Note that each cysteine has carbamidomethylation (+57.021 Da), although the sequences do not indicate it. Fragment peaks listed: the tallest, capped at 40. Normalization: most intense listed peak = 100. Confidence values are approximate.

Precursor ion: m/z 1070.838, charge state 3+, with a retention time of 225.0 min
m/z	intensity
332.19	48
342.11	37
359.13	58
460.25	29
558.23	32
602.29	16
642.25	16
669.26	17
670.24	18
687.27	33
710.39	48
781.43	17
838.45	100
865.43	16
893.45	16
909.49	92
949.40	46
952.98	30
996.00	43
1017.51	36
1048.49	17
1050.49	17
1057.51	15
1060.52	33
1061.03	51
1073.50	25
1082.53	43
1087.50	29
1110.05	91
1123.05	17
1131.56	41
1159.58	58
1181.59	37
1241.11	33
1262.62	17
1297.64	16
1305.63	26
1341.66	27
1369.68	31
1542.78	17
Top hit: WGDAGAEYVVESTGVFTTMEK(carb)AGAHLQGGAK
Match confidence: 0.90
Molecular formula: C140H212N38O47S | Monoisotopic mass: 3209.5088 Da | Share of listed intensity explained: 48% | Source protein: Glyceraldehyde-3-phosphate dehydrogenase (GAPDH, P04406) | Protein positions: 87-117 | Protein's organism: Homo sapiens | Order taken from the database: W1-D3, A4-A6, Y8-V9, V10-E11, S12-F16, T17-K21, H25-L26, G28-K31
Annotation:
| m/z | ion |
|---|---|
| 332.19 | y4 |
| 359.13 | b3 |
| 460.25 | y5 |
| 558.23 | b6 |
| 669.26 | b7-H2O |
| 687.27 | b7 |
| 710.39 | y7 |
| 781.43 | y8 |
| 838.45 | y9 |
| 909.49 | y10 |
| 949.40 | b9 |
| 1017.51 | y20++ |
| 1073.50 | y21-NH3++ |
| 1123.05 | y22-NH3++ |
| 1131.56 | y22++ |
| 1262.62 | y24++ |
| 1542.78 | y15 |

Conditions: Biological source: Homo sapiens. Sample conditions: material: glioblastoma cell line cells. Peptides were fragmented with HCD.